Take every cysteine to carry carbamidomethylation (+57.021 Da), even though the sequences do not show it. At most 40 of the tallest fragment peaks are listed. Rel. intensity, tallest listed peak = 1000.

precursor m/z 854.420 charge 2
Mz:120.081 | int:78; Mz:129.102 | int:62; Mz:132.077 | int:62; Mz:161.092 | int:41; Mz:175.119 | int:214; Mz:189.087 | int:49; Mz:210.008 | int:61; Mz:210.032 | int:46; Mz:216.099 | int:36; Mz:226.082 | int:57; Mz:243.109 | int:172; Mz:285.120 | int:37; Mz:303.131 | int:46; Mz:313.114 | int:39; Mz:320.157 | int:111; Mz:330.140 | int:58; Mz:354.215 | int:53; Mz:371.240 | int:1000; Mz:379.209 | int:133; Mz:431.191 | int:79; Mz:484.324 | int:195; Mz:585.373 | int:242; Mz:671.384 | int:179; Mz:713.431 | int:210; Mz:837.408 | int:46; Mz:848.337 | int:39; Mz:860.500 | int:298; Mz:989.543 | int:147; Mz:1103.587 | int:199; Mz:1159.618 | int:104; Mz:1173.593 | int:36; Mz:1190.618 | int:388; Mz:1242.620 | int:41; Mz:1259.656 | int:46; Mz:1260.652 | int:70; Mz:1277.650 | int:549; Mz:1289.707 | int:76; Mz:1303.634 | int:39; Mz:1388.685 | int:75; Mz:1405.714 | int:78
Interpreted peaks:
175.119	y1
371.240	y3
484.324	y4
585.373	y5
713.431	y6
860.500	y7
989.543	y8
1103.587	y9
1190.618	y10
1277.650	y11
1405.714	y12
189.087	b2
303.131	b3
431.191	b4
848.337	b8
354.215	y3-NH3
1173.593	y10-NH3
1388.685	y12-NH3
285.120	b3-H2O
161.092	a2
216.099	int. QS
243.109	int. NQ
330.140	int. SNQ
120.081	imm. F
Peptide call: TSNQSSNEFQTLPVR, probability 99%
Molecular formula: C71H114N22O27 | Bond coverage: 12 of 14 | Organism: Toxoplasma gondii | Precursor neutral mass: 1706.825 Da | Residues whose order the peaks leave open: T1-S2, P13-V14

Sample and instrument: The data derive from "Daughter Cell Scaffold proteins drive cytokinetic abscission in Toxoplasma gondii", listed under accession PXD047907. The sample was taken from Toxoplasma gondii GT1. Tachyzoite lysates immunoprecipitated with anti-HA (Protein A beads); inputs urea/trypsin digested, IPs digested with iST kit (Trypsin/LysC); nanoLC C18 90 min gradient on Q Exactive HF, DDA top20 HCD. The proteins were cleaved with trypsin.